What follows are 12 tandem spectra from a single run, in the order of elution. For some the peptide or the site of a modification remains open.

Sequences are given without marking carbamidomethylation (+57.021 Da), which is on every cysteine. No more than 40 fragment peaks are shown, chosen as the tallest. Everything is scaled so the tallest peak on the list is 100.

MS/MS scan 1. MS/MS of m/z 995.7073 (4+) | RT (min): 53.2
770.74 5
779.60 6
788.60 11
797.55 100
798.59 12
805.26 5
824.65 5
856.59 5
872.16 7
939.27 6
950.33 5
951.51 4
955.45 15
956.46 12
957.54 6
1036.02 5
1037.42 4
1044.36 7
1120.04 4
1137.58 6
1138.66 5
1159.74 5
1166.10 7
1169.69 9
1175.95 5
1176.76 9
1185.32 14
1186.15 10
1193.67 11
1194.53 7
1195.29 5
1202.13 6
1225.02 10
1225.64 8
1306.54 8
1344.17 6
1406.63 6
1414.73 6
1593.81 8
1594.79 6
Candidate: GQSQSQQTQPVSTSSPQTSQNSLPNSTSSSNSVLEN[Deamidated]EK
Probability correct: 0.20
Lower-ranked matches: GQSQSQQTQPVSTSSPQTSQNSLPNSTSSSN[Deamidated]SVLENEK (0.20); GQSQSQQTQPVSTSSPQTSQNSLPN[Deamidated]STSSSNSVLENEK (0.15)
Localization is not certain.
Matched peaks (top candidate):
| m/z | ion |
|---|---|
| 1593.81 | y15 |
| 797.55 | y15²⁺ |
| 1176.76 | y22²⁺ |
| 1225.02 | y23²⁺ |
| 1169.69 | b11 |
| 1137.58 | b22²⁺ |
| 955.45 | b9-H2O |
| 1185.32 | b23-H2O²⁺ |
| 956.46 | b9-H2O M+1 |
| 1594.79 | y15 M+1 |

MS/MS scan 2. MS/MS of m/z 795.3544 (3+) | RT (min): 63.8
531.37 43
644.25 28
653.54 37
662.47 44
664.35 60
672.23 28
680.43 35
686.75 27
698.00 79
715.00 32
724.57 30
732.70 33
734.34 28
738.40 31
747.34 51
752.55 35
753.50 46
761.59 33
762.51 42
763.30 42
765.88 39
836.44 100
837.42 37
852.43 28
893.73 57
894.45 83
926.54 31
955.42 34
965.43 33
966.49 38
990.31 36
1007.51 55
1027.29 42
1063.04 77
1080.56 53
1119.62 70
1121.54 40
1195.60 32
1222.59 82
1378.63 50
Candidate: NTTNNTN[Deamidated]TQAQDDEGDGYLALK
Probability correct: 0.25
Lower-ranked matches: NTTN[Deamidated]NTNTQAQDDEGDGYLALK (0.20); NTTNN[Deamidated]TNTQAQDDEGDGYLALK (0.20); N[Deamidated]TTNNTNTQAQDDEGDGYLALK (0.15)
Localization is not certain.
Matched peaks (top candidate):
| m/z | ion |
|---|---|
| 664.35 | y6 |
| 836.44 | y8 |
| 965.43 | y9 |
| 1080.56 | y10 |
| 1195.60 | y11 |
| 662.47 | y12²⁺ |
| 698.00 | y13²⁺ |
| 990.31 | b9 |
| 1027.29 | b19²⁺ |
| 1063.04 | b20²⁺ |
| 1119.62 | b21²⁺ |
| 644.25 | b12-H2O²⁺ or b12-NH3²⁺ |
| 837.42 | y8 M+1 |

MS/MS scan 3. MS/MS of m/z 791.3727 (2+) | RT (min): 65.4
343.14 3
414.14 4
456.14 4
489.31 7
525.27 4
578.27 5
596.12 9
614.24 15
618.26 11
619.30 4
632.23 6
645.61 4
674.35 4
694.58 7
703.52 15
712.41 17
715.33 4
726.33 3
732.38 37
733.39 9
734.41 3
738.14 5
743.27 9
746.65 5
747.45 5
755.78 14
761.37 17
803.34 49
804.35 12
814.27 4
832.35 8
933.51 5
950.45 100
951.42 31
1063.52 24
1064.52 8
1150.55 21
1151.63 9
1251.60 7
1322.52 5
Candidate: ASN[Deamidated]GTSLFANENDLK
Probability correct: 0.95
Elemental formula: C66H104N18O27
Precursor mass error: -0.6 ppm
Share of listed intensity explained: 85%
Species: Mesomycoplasma hyopneumoniae
Residues the ladder does not order: N3-G4, N12-D13, L14-K15
Matched peaks:
| m/z | ion |
|---|---|
| 489.31 | y4 |
| 618.26 | y5 |
| 732.38 | y6 |
| 803.34 | y7 |
| 950.45 | y8 |
| 1063.52 | y9 |
| 1150.55 | y10 |
| 1251.60 | y11 |
| 712.41 | y13²⁺ |
| 755.78 | y14²⁺ |
| 632.23 | b7 |
| 1322.52 | b13 |
| 715.33 | y6-NH3 |
| 933.51 | y8-NH3 |
| 703.52 | y13-H2O²⁺ |
| 414.14 | b5-H2O |
| 614.24 | b7-H2O |
| 761.37 | b8-H2O |
| 832.35 | b9-H2O |
| 619.30 | y5 M+1 |
| 733.39 | y6 M+1 |
| 804.35 | y7 M+1 |
| 951.42 | y8 M+1 |
| 1064.52 | y9 M+1 |
| 1151.63 | y10 M+1 |

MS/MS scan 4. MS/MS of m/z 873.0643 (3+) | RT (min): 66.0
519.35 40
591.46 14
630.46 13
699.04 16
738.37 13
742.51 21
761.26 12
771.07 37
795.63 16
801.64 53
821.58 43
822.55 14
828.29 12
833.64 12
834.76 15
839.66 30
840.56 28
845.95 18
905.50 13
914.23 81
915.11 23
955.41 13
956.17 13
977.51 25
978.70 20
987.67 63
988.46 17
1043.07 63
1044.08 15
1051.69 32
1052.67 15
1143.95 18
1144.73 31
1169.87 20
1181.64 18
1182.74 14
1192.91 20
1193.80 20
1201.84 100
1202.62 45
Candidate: TNN[Deamidated]GQQM[Oxidation]GQTGSSQGFESLEPFKK
Probability correct: 0.80
Matched peaks:
| m/z | ion |
|---|---|
| 519.35 | y4 |
| 761.26 | y6 |
| 977.51 | y8 |
| 1181.64 | y10 |
| 591.46 | y10²⁺ |
| 699.04 | y12²⁺ |
| 742.51 | y13²⁺ |
| 771.07 | y14²⁺ |
| 821.58 | y15²⁺ |
| 914.23 | y17²⁺ |
| 987.67 | y18²⁺ |
| 1051.69 | y19²⁺ |
| 1143.95 | y21²⁺ |
| 1201.84 | y22²⁺ |
| 801.64 | y22³⁺ |
| 839.66 | y23³⁺ |
| 630.46 | y5-H2O |
| 978.70 | y8 M+1 |
| 1182.74 | y10 M+1 |

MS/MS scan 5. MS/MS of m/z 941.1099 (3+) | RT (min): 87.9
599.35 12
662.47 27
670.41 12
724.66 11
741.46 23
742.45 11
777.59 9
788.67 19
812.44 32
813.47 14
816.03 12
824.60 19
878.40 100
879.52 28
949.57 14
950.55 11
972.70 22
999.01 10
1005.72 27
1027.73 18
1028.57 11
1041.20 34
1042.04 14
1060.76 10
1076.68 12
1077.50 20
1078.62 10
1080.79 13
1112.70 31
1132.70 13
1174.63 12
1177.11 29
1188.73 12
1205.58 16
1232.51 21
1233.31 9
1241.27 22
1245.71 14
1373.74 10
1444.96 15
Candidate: LDQIEAAAQSFAQATAQQAN[Deamidated]TSESDPK
Probability correct: 0.90
Elemental formula: C117H185N33O48
Precursor mass error: +1.0 ppm
Share of listed intensity explained: 72%
Species: Mesomycoplasma hyopneumoniae
Residues the ladder does not order: L1-E5, Q9-S10, T15-A16, N20-T21, S22-K27
Matched peaks:
| m/z | ion |
|---|---|
| 662.47 | y6 |
| 878.40 | y8 |
| 949.57 | y9 |
| 1077.50 | y10 |
| 1205.58 | y11 |
| 824.60 | y16²⁺ |
| 1005.72 | y19²⁺ |
| 1041.20 | y20²⁺ |
| 1076.68 | y21²⁺ |
| 599.35 | b5 |
| 670.41 | b6 |
| 741.46 | b7 |
| 812.44 | b8 |
| 1027.73 | b10 |
| 1174.63 | b11 |
| 1245.71 | b12 |
| 1373.74 | b13 |
| 1444.96 | b14 |
| 972.70 | b19²⁺ |
| 1080.79 | b21²⁺ |
| 1188.73 | b23²⁺ or y11-NH3 |
| 742.45 | b7 M+1 |
| 813.47 | b8 M+1 |
| 879.52 | y8 M+1 |
| 950.55 | y9 M+1 |
| 1028.57 | b10 M+1 |
| 1078.62 | y10 M+1 |

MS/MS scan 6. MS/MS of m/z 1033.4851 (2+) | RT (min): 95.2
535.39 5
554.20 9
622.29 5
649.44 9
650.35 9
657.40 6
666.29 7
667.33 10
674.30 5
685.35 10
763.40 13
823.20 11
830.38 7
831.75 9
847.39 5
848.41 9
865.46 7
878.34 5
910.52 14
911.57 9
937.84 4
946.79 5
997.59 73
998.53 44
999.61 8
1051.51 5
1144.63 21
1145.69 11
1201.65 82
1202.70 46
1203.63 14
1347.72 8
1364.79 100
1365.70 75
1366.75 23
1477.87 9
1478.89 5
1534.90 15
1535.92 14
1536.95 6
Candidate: SSNN[Deamidated]QGIYGFSFNNQFLK
Probability correct: 0.45
Lower-ranked matches: SSN[Deamidated]NQGIYGFSFNNQFLK (0.45); SSNNQ[Deamidated]GIYGFSFNNQFLK (0.05)
Localization is not certain.
Species: Mesomycoplasma hyopneumoniae
Matched peaks (top candidate):
| m/z | ion |
|---|---|
| 535.39 | y4 |
| 649.44 | y5 |
| 763.40 | y6 |
| 910.52 | y7 |
| 997.59 | y8 |
| 1144.63 | y9 |
| 1201.65 | y10 |
| 1364.79 | y11 |
| 1477.87 | y12 |
| 1534.90 | y13 |
| 946.79 | y16²⁺ |
| 865.46 | b8 |
| 1347.72 | y11-NH3 |
| 823.20 | y14-H2O²⁺ |
| 685.35 | b7-NH3 |
| 847.39 | b8-H2O |
| 848.41 | b8-NH3 |
| 1051.51 | b10-H2O |
| 674.30 | a7 |
| 911.57 | y7 M+1 |
| 998.53 | y8 M+1 |
| 1145.69 | y9 M+1 |
| 1202.70 | y10 M+1 |
| 1365.70 | y11 M+1 |
| 1478.89 | y12 M+1 |
| 1535.92 | y13 M+1 |

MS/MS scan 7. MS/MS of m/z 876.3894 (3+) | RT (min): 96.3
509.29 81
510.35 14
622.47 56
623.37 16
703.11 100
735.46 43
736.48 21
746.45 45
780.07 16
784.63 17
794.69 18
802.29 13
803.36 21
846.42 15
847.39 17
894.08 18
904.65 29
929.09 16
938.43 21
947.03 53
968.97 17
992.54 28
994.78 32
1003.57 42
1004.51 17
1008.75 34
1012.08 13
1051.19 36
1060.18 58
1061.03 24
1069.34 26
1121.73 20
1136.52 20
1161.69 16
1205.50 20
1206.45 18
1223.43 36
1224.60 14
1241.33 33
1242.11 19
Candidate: N[Deamidated]SSNSGGSQNSN[Deamidated]SPWEQEIISQFK
Probability correct: 0.30
Lower-ranked matches: N[Deamidated]SSNSGGSQN[Deamidated]SNSPWEQEIISQFK (0.15); NSSNSGGSQN[Deamidated]SN[Deamidated]SPWEQEIISQFK (0.15); NSSN[Deamidated]SGGSQNSN[Deamidated]SPWEQEIISQFK (0.10)
Localization is not certain.
Matched peaks (top candidate):
| m/z | ion |
|---|---|
| 509.29 | y4 |
| 622.47 | y5 |
| 735.46 | y6 |
| 992.54 | y8 |
| 1121.73 | y9 |
| 703.11 | y11²⁺ |
| 746.45 | y12²⁺ |
| 847.39 | y14²⁺ |
| 904.65 | y15²⁺ |
| 1012.08 | y17²⁺ |
| 1069.34 | y19²⁺ |
| 1136.52 | b12 |
| 1223.43 | b13 |
| 947.03 | b18²⁺ |
| 1003.57 | b19²⁺ |
| 1060.18 | b20²⁺ |
| 1241.33 | b23²⁺ |
| 846.42 | y7-H2O |
| 802.29 | b9-H2O |
| 1051.19 | b20-H2O²⁺ |
| 510.35 | y4 M+1 |
| 623.37 | y5 M+1 |
| 736.48 | y6 M+1 |
| 1224.60 | b13 M+1 |

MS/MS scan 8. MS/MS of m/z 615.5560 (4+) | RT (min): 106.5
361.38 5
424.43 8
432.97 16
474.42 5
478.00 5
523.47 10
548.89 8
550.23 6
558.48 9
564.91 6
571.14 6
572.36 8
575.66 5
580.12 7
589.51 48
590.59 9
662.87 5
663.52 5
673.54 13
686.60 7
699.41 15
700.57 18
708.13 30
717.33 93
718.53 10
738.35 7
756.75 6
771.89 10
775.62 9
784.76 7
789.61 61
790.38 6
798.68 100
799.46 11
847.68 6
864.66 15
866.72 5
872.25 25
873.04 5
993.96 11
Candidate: SNNFFKN[Deamidated]GHQVASYFQDLLTK
Probability correct: 0.75
Lower-ranked matches: SNNFFKNGHQ[Deamidated]VASYFQDLLTK (0.10); SN[Deamidated]NFFKNGHQVASYFQDLLTK (0.05); SNN[Deamidated]FFKNGHQVASYFQDLLTK (0.05)
Localization is not certain.
Species: Mesomycoplasma hyopneumoniae
Matched peaks (top candidate):
| m/z | ion |
|---|---|
| 361.38 | y3 |
| 474.42 | y4 |
| 589.51 | y5 |
| 717.33 | y6 |
| 864.66 | y7 |
| 432.97 | y7²⁺ |
| 775.62 | y13²⁺ |
| 738.35 | b6 |
| 673.54 | b12²⁺ |
| 798.68 | b14²⁺ |
| 872.25 | b15²⁺ |
| 771.89 | b20³⁺ |
| 572.36 | y5-NH3 |
| 699.41 | y6-H2O |
| 708.13 | b13-H2O²⁺ |
| 789.61 | b14-H2O²⁺ |
| 700.57 | b18³⁺ or y6-NH3 |
| 590.59 | y5 M+1 |

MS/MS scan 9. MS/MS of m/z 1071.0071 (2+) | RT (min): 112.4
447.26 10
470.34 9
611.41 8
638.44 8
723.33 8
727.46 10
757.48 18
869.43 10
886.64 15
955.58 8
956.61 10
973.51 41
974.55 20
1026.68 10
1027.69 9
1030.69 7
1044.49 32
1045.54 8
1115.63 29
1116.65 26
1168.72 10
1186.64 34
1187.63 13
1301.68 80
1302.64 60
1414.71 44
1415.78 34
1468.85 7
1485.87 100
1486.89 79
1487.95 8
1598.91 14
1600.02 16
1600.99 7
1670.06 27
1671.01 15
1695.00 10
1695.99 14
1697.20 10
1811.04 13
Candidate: GEN[Deamidated]AVAIAIDAAASEFYN[Deamidated]GQK
Probability correct: 0.80
Lower-ranked matches: GEN[Deamidated]AVAIAIDAAASEFYNGQ[Deamidated]K (0.05)
Localization is not certain.
Species: Mesomycoplasma hyopneumoniae
Matched peaks (top candidate):
| m/z | ion |
|---|---|
| 447.26 | y4 |
| 757.48 | y6 |
| 886.64 | y7 |
| 973.51 | y8 |
| 1044.49 | y9 |
| 1115.63 | y10 |
| 1186.64 | y11 |
| 1301.68 | y12 |
| 1414.71 | y13 |
| 1485.87 | y14 |
| 1598.91 | y15 |
| 1670.06 | y16 |
| 727.46 | b8 |
| 955.58 | b10 |
| 1026.68 | b11 |
| 1168.72 | b13 |
| 1695.00 | b17 |
| 869.43 | y7-NH3 |
| 956.61 | y8-NH3 |
| 1468.85 | y14-NH3 |
| 638.44 | b7-H2O |
| 974.55 | y8 M+1 |
| 1045.54 | y9 M+1 |
| 1116.65 | y10 M+1 |
| 1187.63 | y11 M+1 |
| 1302.64 | y12 M+1 |
| 1415.78 | y13 M+1 |
| 1486.89 | y14 M+1 |
| 1600.02 | y15 M+1 |
| 1671.01 | y16 M+1 |

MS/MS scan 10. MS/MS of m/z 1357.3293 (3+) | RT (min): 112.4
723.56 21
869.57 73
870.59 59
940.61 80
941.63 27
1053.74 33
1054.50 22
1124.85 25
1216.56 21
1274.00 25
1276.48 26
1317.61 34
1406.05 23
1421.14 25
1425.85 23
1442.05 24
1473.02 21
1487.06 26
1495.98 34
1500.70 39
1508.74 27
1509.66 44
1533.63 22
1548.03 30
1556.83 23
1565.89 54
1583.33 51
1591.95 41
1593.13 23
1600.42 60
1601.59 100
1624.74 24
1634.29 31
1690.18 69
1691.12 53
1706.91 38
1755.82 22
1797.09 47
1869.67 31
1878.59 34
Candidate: TIVYN[Deamidated]VNCDTITEDDRILSSASCTTN[Deamidated]ALAPLVNALDK
Probability correct: 0.40
Lower-ranked matches: TIVYNVN[Deamidated]CDTITEDDRILSSASCTTN[Deamidated]ALAPLVNALDK (0.20); TIVYNVNCDTITEDDRILSSASCTTN[Deamidated]ALAPLVN[Deamidated]ALDK (0.10); TIVYN[Deamidated]VNCDTITEDDRILSSASCTTNALAPLVN[Deamidated]ALDK (0.10)
Localization is not certain.
Matched peaks (top candidate):
| m/z | ion |
|---|---|
| 869.57 | y8 |
| 940.61 | y9 |
| 1053.74 | y10 |
| 1124.85 | y11 |
| 1442.05 | y14 |
| 1216.56 | y23²⁺ |
| 1274.00 | y24²⁺ |
| 1495.98 | y28²⁺ |
| 1690.18 | y31²⁺ |
| 1509.66 | b27²⁺ |
| 1565.89 | b28²⁺ |
| 1755.82 | b32²⁺ |
| 1487.06 | y28-H2O²⁺ |
| 1556.83 | b28-H2O²⁺ |
| 1601.59 | b29²⁺ or y15 |
| 1624.74 | y30-H2O²⁺ or y30-NH3²⁺ |
| 941.63 | y9 M+1 |

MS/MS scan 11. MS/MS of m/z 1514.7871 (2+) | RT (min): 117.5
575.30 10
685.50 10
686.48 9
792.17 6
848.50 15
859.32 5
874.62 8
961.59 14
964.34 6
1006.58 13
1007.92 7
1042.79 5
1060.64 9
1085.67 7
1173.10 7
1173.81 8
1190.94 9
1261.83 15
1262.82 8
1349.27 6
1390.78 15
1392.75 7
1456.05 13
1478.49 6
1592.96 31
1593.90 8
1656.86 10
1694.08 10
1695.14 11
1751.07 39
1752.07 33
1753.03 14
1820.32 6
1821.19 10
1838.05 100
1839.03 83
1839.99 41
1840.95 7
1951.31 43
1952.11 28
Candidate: NSLVSYDNLAISGTTTENWLYLLNPTK via the M+1 peak
Probability correct: 0.90
Elemental formula: C136H211N33O45
Share of listed intensity explained: 73%
Species: Mesomycoplasma hyopneumoniae
Residues the ladder does not order: N1-L9, N18-W19, L22-K27
Matched peaks:
| m/z | ion |
|---|---|
| 685.50 | y6 |
| 848.50 | y7 |
| 961.59 | y8 |
| 1261.83 | y10 |
| 1390.78 | y11 |
| 1592.96 | y13 |
| 1694.08 | y14 |
| 1751.07 | y15 |
| 1838.05 | y16 |
| 1951.31 | y17 |
| 1006.58 | b9 |
| 1190.94 | b11 |
| 1060.64 | b10-NH3 |
| 1173.81 | b11-NH3 or y21-H2O²⁺ |
| 1262.82 | y10 M+1 |
| 1593.90 | y13 M+1 |
| 1695.14 | y14 M+1 |
| 1752.07 | y15 M+1 |
| 1839.03 | y16 M+1 |
| 1952.11 | y17 M+1 |

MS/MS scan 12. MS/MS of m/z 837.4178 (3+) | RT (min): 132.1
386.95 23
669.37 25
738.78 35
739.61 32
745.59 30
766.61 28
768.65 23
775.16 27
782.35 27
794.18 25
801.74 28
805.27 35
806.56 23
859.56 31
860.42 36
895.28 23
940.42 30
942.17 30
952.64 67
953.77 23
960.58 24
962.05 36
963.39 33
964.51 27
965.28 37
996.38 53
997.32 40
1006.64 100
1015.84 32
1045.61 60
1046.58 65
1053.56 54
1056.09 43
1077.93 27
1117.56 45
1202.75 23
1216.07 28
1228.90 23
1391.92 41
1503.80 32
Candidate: LALAEAVADYDEEIFNNLLEEK via the M+1 peak
Probability correct: 0.60
Matched peaks:
| m/z | ion |
|---|---|
| 745.59 | y6 |
| 859.56 | y7 |
| 1006.64 | y8 |
| 1503.80 | b14 |
| 940.42 | b17²⁺ |
| 996.38 | b18²⁺ |
| 1117.56 | b20²⁺ |

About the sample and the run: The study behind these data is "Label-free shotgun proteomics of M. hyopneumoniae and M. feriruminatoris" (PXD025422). The study covers Mesomycoplasma hyopneumoniae 232 and Mycoplasma feriruminatoris. Washed cell pellets lysed in urea or SDS (FASP) buffer, reduced, alkylated, digested with Lys-C then trypsin, C18 desalted; nanoLC C18 120 min gradient on LTQ-Orbitrap Velos Pro, positive DDA top-20 CID. Protease: trypsin. Instrument: LTQ Orbitrap Velos; fragmentation: CID. Low-resolution MS/MS; allow 0.5 m/z on fragment masses.